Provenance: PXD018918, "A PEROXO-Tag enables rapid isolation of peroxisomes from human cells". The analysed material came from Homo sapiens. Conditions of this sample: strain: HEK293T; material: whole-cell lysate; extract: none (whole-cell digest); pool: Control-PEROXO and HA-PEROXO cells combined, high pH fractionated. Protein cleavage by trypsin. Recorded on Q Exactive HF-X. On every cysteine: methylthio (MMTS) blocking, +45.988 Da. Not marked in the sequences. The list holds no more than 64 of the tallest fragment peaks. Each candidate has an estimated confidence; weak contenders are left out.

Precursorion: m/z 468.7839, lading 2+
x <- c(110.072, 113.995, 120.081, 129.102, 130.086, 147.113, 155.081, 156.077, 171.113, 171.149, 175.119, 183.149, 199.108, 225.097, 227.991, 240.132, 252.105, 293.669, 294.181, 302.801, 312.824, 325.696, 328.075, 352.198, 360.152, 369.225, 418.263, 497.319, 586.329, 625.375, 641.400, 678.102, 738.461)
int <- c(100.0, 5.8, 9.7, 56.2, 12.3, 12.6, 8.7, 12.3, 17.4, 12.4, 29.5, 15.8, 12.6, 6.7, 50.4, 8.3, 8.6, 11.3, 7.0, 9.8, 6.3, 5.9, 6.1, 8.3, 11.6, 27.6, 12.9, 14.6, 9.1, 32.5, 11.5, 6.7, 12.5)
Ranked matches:
1. TPIQKPPR - 0.99
Modifications: none; Elemental formula: C42H73N13O11; Monoisotopic mass: 935.5553 Da; Matched intensity: 31%; Organism: Homo sapiens; Measured neutral mass: 935.553 Da
Peak annotations: 171.113 a2, 175.119 y1, 199.108 b2, 294.181 b3-H2O, 352.198 y3-NH3, 369.225 y3, 418.263 y7++, 497.319 y4, 625.375 y5, 738.461 y6